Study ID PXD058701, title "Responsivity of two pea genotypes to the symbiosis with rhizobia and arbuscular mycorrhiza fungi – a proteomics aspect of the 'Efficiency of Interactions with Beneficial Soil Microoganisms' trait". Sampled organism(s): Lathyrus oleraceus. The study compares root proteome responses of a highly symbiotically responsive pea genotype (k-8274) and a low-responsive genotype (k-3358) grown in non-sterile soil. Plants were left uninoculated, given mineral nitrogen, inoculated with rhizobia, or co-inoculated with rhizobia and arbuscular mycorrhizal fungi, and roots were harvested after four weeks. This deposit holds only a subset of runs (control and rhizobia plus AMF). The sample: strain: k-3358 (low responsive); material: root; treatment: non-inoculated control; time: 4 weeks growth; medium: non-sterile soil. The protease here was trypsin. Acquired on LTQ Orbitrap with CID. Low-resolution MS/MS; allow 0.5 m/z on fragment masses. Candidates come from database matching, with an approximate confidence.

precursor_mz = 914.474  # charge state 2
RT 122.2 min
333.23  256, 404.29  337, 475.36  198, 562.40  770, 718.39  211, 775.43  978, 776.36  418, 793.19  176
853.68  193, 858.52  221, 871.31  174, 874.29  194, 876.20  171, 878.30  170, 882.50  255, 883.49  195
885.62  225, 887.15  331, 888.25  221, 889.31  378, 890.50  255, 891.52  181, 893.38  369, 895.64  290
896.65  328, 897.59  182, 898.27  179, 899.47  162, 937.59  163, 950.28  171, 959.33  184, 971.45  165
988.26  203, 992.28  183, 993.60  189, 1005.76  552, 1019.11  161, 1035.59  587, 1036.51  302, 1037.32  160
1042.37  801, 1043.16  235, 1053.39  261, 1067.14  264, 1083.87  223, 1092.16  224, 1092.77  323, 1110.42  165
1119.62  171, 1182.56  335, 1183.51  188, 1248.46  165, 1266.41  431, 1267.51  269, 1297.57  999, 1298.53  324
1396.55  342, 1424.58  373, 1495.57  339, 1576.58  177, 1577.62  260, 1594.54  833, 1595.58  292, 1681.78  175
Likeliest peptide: GNFLVDFLM[+15.9949]GGVSAAVSK (high, 99%)
Chemical formula: C82H130N20O25S
Monoisotopic mass: 1826.9237 Da
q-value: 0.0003
Protein: ADP/ATP translocase (KIW84_044928, A0A9D5ATK2)
Observed mass: 1826.933 Da
Residues the ladder does not order: G1-L4, L8-M9, G11-V12
Peak assignments:
m/z 333.23: y(3)
m/z 404.29: y(4)
m/z 475.36: y(5)
m/z 562.40: y(6)
m/z 718.39: y(8)
m/z 775.43: y(9)
m/z 1035.59: y(11)
m/z 1182.56: y(12)
m/z 1297.57: y(13)
m/z 1396.55: y(14)
m/z 793.19: b(7)
m/z 1053.39: b(9)
m/z 1110.42: b(10)
m/z 1266.41: b(12)
m/z 1424.58: b(14)
m/z 1495.57: b(15)
m/z 1594.54: b(16)
m/z 1681.78: b(17)
m/z 889.31: b(8)-NH3
m/z 1248.46: b(12)-H2O
m/z 1576.58: b(16)-H2O
m/z 1577.62: b(16)-NH3
m/z 878.30: a(8)
m/z 776.36: y(9) M+1
m/z 890.50: b(8)-NH3 M+1
m/z 1036.51: y(11) M+1
m/z 1183.51: y(12) M+1
m/z 1267.51: b(12) M+1
m/z 1298.53: y(13) M+1
m/z 1595.58: b(16) M+1